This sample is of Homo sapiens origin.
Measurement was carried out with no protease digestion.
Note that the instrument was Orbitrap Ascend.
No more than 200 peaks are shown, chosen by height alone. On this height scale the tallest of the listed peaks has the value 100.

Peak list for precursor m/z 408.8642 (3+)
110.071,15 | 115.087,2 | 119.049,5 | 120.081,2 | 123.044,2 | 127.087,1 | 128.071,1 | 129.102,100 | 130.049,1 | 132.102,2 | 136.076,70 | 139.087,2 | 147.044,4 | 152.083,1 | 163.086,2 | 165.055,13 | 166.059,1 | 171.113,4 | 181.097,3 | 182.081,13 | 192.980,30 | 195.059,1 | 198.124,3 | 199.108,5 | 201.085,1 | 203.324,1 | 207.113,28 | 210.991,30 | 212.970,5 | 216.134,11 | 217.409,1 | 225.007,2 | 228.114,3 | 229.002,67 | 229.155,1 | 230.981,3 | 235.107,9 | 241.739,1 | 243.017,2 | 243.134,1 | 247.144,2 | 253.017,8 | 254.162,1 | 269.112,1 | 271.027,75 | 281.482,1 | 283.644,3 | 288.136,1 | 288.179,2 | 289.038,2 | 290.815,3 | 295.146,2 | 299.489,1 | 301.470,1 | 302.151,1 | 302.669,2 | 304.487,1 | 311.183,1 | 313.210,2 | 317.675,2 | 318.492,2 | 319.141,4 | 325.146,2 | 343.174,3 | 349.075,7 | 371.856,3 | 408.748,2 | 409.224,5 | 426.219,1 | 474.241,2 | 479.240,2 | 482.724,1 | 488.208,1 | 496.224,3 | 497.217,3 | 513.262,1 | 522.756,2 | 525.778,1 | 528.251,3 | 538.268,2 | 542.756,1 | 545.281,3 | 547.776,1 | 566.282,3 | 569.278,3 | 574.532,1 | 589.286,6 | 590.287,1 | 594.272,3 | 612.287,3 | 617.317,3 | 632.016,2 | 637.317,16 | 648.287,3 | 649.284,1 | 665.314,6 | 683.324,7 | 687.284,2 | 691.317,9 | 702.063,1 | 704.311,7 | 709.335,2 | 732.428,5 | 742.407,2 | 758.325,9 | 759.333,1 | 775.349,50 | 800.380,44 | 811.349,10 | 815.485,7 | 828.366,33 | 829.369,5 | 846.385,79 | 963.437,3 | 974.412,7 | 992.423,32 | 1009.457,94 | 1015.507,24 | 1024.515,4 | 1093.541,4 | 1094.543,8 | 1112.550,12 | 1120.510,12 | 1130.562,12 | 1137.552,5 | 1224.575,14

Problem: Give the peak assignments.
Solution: y1 +Y 182.081; y2 +H 319.141; y4 +RN 589.286; y4^2 295.146; y5 +D 704.311; y6 +A 775.349; y7 +A 846.385; y8 +Y 1009.457; y9 +K 1137.552; y9^2 569.278; b2 +SK 216.134; y5-NH3 687.284; y6-NH3 758.325; y8-NH3 992.423; y8-H2O^2 496.224; y9-NH3 1120.510; b2-H2O 198.124; b2-NH3 199.108; b3-H2O^2 181.097; p 1224.575; int(YA-CO) 207.113; int(YA) 235.107; int(ADR) 343.174; immonium H 110.071; immonium Y 136.076; y4 13C 590.287; y6-NH3 13C 759.333

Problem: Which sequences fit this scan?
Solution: SKYAADRNHY
Estimated confidence: 0.99

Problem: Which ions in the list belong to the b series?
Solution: b2.

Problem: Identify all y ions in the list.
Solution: y1, y2, y4, y5, y6, y7, y8 and y9.